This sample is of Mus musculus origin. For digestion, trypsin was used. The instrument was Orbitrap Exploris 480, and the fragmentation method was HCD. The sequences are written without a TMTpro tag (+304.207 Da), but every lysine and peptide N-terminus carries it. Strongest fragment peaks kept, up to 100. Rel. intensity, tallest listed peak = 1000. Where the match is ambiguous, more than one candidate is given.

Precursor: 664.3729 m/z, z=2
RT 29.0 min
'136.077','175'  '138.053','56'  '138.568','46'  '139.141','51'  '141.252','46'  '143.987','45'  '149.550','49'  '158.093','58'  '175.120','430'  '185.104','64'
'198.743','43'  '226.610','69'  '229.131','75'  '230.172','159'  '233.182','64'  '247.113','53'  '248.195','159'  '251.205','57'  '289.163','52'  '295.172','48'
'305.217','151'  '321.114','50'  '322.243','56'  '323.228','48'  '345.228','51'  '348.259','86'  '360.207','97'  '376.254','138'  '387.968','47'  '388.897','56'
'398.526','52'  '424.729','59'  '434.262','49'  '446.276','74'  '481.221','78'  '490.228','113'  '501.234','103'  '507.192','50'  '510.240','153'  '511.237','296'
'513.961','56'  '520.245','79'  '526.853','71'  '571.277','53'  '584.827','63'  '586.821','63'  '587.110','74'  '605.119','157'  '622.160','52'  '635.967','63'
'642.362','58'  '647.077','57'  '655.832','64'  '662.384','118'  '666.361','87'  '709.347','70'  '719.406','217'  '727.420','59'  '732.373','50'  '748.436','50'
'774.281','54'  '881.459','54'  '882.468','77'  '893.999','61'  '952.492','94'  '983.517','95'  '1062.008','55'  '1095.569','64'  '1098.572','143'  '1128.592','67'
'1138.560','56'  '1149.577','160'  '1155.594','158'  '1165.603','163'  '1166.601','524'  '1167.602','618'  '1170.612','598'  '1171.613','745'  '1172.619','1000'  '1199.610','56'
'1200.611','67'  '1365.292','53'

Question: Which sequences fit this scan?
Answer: {"AASQGYTVAR": "99%"}

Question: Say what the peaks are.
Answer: 175.12 -> y1 | 719.41 -> b5 | 136.08 -> immonium Y | 305.22 -> tag ion | 376.25 -> b1 | 662.38 -> b4 | 983.52 -> b7 | 952.49 -> y9 | 666.36 -> y6 | 348.26 -> a1 | 882.47 -> b6 | 229.13 -> y2-NH3 | 446.28 -> y4 | 158.09 -> y1-NH3 | 881.46 -> y8 | 345.23 -> y3

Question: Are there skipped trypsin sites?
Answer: None were missed.